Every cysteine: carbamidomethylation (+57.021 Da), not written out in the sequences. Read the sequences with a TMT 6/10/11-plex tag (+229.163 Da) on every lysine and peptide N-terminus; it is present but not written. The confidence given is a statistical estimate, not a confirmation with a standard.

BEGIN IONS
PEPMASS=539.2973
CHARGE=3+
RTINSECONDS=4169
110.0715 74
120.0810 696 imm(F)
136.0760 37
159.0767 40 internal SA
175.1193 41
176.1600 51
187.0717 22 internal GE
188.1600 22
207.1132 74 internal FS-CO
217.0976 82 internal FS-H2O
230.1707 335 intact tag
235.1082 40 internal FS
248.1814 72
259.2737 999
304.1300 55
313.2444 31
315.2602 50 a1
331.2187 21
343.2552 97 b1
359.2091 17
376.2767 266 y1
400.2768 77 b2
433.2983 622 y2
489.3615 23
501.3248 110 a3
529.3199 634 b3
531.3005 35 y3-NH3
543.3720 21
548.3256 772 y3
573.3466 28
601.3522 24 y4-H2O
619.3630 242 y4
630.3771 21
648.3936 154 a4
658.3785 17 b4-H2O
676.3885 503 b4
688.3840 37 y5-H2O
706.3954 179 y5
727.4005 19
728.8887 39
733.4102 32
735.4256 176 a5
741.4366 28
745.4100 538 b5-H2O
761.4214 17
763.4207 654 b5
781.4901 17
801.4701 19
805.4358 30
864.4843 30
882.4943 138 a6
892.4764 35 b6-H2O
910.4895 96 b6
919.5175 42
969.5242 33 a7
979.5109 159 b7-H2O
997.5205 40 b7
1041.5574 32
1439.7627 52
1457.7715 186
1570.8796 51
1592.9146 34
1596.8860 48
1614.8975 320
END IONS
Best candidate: IGEFSFSAN[Deamidated]GK
Reliability: high
Other candidates: none in contention
Modified residues: deamidation on N9
Theoretical neutral mass: 1614.8659 Da
Share of listed intensity explained: 74%
Backbone bonds with an ion: 10 of 10
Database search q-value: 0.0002
Precursor neutral mass: 1614.870 Da
Order taken from the database: none

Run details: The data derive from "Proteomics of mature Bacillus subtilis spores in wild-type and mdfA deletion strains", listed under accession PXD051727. This sample is of Bacillus subtilis PY79 origin. Experimental condition: strain: PY79; material: mature spores; extract: high pH reversed-phase peptide fraction; fraction: 5. The digestion used trypsin. Acquisition was done on Orbitrap Fusion.